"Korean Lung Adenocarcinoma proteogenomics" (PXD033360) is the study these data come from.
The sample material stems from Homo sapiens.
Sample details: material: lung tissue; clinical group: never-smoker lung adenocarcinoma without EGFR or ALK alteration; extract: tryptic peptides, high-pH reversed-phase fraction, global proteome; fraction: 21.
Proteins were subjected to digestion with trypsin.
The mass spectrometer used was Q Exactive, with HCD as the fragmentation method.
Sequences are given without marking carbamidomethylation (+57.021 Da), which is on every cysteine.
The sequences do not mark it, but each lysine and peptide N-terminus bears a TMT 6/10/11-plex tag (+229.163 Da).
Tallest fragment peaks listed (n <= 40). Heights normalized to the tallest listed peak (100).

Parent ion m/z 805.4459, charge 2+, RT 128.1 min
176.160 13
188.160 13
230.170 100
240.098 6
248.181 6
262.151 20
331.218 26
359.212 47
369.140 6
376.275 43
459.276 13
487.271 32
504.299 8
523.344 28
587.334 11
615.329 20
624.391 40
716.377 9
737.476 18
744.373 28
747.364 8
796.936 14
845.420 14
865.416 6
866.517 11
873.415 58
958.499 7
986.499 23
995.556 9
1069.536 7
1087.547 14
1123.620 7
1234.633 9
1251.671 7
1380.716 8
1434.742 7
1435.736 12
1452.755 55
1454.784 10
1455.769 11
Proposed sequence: EQQEEITFK
Confidence: 99%
Other possibilities: none
Elemental formula: C66[13C]8H118N14[15N]2O23 | Monoisotopic mass: 1608.8765 Da | Error: +0.5 ppm | Protein: Mucin-6 (MUC6, Q6W4X9) | Position in protein: 2353-2361 | Taxon: Homo sapiens | Order taken from the database: none
Peak labels: 230.170 is whole tag; 331.218 is a1+; 359.212 is b1+; 376.275 is y1+; 459.276 is a2+; 487.271 is b2+; 523.344 is y2+; 587.334 is a3+; 615.329 is b3+; 624.391 is y3+; 716.377 is a4+; 737.476 is y4+; 744.373 is b4+; 796.936 is prec-NH3++; 845.420 is a5+; 866.517 is y5+; 873.415 is b5+; 958.499 is a6+; 986.499 is b6+; 995.556 is y6+; 1069.536 is b7-H2O+; 1087.547 is b7+; 1123.620 is y7+; 1251.671 is y8+